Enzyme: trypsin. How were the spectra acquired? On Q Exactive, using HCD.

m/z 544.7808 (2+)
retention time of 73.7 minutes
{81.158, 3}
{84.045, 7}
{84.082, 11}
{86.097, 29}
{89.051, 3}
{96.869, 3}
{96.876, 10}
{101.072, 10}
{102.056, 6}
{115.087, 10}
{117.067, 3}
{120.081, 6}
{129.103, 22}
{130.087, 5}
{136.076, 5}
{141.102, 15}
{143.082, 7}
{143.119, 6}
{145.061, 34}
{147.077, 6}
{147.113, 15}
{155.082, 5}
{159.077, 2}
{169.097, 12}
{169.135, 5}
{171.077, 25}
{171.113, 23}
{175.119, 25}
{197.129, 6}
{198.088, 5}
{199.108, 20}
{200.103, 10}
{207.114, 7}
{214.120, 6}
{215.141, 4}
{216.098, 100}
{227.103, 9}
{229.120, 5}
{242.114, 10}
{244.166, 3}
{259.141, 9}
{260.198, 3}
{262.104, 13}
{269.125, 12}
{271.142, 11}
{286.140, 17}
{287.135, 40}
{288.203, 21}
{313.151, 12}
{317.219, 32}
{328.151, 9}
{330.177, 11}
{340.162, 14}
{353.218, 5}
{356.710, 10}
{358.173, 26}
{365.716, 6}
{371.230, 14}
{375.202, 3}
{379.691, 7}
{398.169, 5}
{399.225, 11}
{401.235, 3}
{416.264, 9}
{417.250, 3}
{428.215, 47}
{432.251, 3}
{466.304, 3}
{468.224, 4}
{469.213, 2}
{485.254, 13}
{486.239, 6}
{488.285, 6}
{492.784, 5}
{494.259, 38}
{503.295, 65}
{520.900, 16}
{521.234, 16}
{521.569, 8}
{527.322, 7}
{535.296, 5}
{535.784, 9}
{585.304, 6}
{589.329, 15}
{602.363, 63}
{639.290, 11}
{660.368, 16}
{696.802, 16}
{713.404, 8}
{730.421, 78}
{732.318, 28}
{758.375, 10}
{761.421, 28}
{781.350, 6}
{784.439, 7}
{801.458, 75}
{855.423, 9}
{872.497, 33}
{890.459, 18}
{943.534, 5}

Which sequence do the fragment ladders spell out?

Precursor record: m/z 544.7808 | charge 2+ | neutral mass 1087.547 Da.

y series, C-terminal end first, starting from the mass of water plus a proton (19.018):
y1 175.119: +156.101 = R
y2 288.203: +113.084 = L/I
y3 417.250: +129.047 = E
y4 488.285: +71.035 = A
y5 589.329: +101.044 = T
y6 660.368: +71.039 = A
y7 761.421: +101.053 = T
y8 890.459: +129.038 = E
How far from the last y ion to MH+? 198.10 = a mass that would fit P + T

b ions: N-terminus first, starting mass one proton (1.007):
b2 199.108: +198.101 = a mass that would fit P + T
b3 328.151: +129.043 = E

Combined: (198.101 Da)ETATAELR. These steps give only the mass of each gap. L stands for leucine or isoleucine, which have the same mass.

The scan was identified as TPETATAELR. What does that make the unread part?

- TP: calculated 198.100, observed 198.101
The peptide's calculated mass is 1087.551 Da.

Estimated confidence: 99%
Peaks accounted for: 175.119 = y1 +R; 288.203 = y2 +L; 417.250 = y3 +E; 488.285 = y4 +A; 589.329 = y5 +T; 660.368 = y6 +A; 761.421 = y7 +T; 890.459 = y8 +E; 494.259 = y9 2+ +P; 199.108 = b2 +TP; 328.151 = b3 +E; 485.254 = y9-H2O 2+; 171.113 = a2; 535.784 = precursor-H2O 2+; 84.045 = imm(E-H2O); 86.097 = imm(L/I); 102.056 = imm(E)